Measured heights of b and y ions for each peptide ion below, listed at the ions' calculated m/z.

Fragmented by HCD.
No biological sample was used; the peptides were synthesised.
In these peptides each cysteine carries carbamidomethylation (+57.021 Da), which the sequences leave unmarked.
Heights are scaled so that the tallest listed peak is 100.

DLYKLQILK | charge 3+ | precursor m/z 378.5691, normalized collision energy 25
147.113	18	y1
229.118	11	b2
260.197	12	y2
371.763	26	y6²⁺
373.281	10	y3
453.295	100	y7²⁺
501.340	8	y4
509.837	3	y8²⁺
614.424	56	y5
742.519	11	y6

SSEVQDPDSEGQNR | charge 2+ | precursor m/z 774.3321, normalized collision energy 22
175.071	3	b2
175.119	3	y1
289.162	6	y2
304.114	31	b3
403.182	42	b4
417.220	2	y3
474.242	15	y4
531.241	22	b5
573.245	13	y10²⁺
603.284	5	y5
622.779	20	y11²⁺
646.268	47	b6
687.300	11	y12²⁺
690.317	9	y6
730.816	2	y13²⁺
743.321	1	b7
805.344	3	y7
858.348	3	b8
902.396	100	y8
945.380	2	b9
1017.423	66	y9
1074.422	5	b10
1145.482	47	y10
1244.550	8	y11
1259.502	2	b12
1373.545	3	b13

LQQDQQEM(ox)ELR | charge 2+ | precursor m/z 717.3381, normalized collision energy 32
175.119	33	y1
242.150	100	b2
288.203	30	y2
370.208	14	b3
417.246	20	y3
475.224	3	y7²⁺
485.235	8	b4
532.737	1	y8²⁺
564.281	29	y4
596.767	5	y9²⁺
613.294	2	b5
660.796	2	y10²⁺
693.324	39	y5
741.353	3	b6
821.382	33	y6
949.441	28	y7
1064.468	54	y8
1192.526	75	y9
1320.585	1	y10

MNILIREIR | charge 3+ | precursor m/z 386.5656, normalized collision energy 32
175.119	59	y1
246.091	12	b2
287.177	5	y4²⁺
288.203	29	y2
343.719	27	y5²⁺
400.261	42	y6²⁺
417.246	14	y3
435.747	3	b7²⁺
456.803	54	y7²⁺
513.825	100	y8²⁺
799.515	2	y6

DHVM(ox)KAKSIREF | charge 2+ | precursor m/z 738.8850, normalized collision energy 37
166.086	3	y1
253.093	100	b2
352.162	37	b3
451.230	3	y3
499.197	4	b4
563.308	3	y9²⁺
564.314	4	y4
612.842	4	y10²⁺
651.346	15	y5
656.346	3	b11²⁺
681.372	7	y11²⁺
779.441	14	y6
850.478	30	y7
978.573	21	y8
1125.609	8	y9

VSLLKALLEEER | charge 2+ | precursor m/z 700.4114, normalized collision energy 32
175.119	8	y1
187.108	7	b2
300.192	23	b3
304.162	15	y2
413.276	10	b4
433.204	7	y3
494.277	20	y8²⁺
541.371	3	b5
550.819	14	y9²⁺
562.247	13	y4
607.361	12	y10²⁺
612.408	14	b6
650.877	24	y11²⁺
675.331	27	y5
725.492	7	b7
788.415	42	y6
838.576	3	b8
859.452	100	y7
967.619	2	b9
987.547	64	y8
1096.661	2	b10
1100.631	20	y9
1213.715	4	y10
1300.747	1	y11

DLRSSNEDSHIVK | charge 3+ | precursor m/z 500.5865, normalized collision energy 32
147.113	70	y1
229.118	8	b2
246.181	38	y2
248.666	22	y4²⁺
292.182	55	y5²⁺
337.167	2	b6²⁺
349.695	12	y6²⁺
359.265	27	y3
385.219	15	b3
401.688	11	b7²⁺
414.217	1	y7²⁺
459.202	2	b8²⁺
471.238	2	y8²⁺
472.251	11	b4
496.324	23	y4
502.718	1	b9²⁺
559.283	53	b5
571.247	88	b10²⁺
583.356	49	y5
627.789	41	b11²⁺
636.321	14	y11²⁺
673.326	100	b6
677.323	15	b12²⁺
692.863	2	y12²⁺
698.383	69	y6
802.369	27	b7
827.426	20	y7
917.396	41	b8
941.469	4	y8
1004.428	39	b9
1141.487	8	b10

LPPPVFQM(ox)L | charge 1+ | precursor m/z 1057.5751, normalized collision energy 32
211.144	43	b2
279.137	10	y2
308.197	23	b3
405.250	3	b4
407.196	5	y3
504.318	15	b5
554.264	3	y4
651.386	17	b6
750.385	17	y6
779.445	17	b7
847.438	100	y7
926.480	7	b8
944.491	70	y8